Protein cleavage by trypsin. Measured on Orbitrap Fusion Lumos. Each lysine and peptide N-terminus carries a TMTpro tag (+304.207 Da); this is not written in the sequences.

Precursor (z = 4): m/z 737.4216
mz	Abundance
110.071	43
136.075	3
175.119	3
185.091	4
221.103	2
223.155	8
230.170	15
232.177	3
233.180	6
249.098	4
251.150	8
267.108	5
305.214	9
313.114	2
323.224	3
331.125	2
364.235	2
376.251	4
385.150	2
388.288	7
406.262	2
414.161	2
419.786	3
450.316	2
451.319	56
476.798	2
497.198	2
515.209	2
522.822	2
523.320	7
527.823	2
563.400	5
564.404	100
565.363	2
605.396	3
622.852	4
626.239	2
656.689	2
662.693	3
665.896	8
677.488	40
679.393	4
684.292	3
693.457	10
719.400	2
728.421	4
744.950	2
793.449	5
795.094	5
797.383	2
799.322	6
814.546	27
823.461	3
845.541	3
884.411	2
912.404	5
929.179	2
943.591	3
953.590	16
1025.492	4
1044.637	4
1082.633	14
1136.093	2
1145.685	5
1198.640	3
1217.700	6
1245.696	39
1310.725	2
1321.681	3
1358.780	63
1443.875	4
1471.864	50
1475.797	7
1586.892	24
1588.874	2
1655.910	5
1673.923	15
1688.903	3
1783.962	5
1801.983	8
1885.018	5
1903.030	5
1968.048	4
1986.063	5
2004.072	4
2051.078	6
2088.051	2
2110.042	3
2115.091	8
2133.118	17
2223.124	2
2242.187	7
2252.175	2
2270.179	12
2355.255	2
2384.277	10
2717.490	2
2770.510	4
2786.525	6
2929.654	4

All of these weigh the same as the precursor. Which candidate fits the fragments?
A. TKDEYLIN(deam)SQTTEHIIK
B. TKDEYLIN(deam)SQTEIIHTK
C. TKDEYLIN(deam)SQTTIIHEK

A. The b and y ions that match come to 25 for A, 17 for B and 19 for C.

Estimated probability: 98%
Assignments: 451.319: y1, 564.404: y2, 677.488: y3, 814.546: y4, 943.591: y5, 1044.637: y6, 522.822: y6^2+, 1145.685: y7, 1475.797: y10, 1588.874: y11, 406.262: b1, 419.786: b2^2+, 953.590: b3, 1082.633: b4, 1245.696: b5, 1358.780: b6, 1471.864: b7, 1586.892: b8, 1673.923: b9, 1801.983: b10, 1903.030: b11, 2004.072: b12, 2133.118: b13, 2270.179: b14, 795.094: b15^3+, 1655.910: b9-H2O, 1783.962: b10-H2O, 1885.018: b11-H2O, 1986.063: b12-H2O, 2115.091: b13-H2O, 2252.175: b14-H2O, 1217.700: a5, 1443.875: a7, 2242.187: a14, 223.155: int. HI-CO, 249.098: int. EH-H2O, 251.150: int. HI, 267.108: int. EH, 313.114: int. N(deam)SQ-H2O, 331.125: int. N(deam)SQ, 364.235: int. HII, 110.071: immonium H, 136.075: immonium Y, 305.214: tag ion